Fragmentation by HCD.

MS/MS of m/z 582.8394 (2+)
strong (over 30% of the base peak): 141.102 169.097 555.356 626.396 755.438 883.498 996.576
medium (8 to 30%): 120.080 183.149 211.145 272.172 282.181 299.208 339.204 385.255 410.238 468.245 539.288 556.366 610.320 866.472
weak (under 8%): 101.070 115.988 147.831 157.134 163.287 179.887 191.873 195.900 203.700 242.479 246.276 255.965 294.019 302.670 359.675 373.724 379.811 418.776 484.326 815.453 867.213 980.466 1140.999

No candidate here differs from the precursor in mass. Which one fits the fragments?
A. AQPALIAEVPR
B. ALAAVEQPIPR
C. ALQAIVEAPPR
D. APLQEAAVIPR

Answer: D

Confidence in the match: 0.99
Interpreted peaks: [(883.498, "y_8"), (996.576, "y_9"), (755.438, "y_7"), (626.396, "y_6"), (169.097, "b_2"), (141.102, "a_2"), (555.356, "y_5"), (282.181, "b_3"), (866.472, "y_8-NH3"), (183.149, "internal PL-CO"), (385.255, "y_3"), (211.145, "internal PL"), (539.288, "b_5"), (339.204, "internal PLQ"), (610.320, "b_6"), (272.172, "y_2"), (410.238, "b_4"), (468.245, "internal PLQE"), (484.326, "y_4"), (101.070, "Imm-Q")]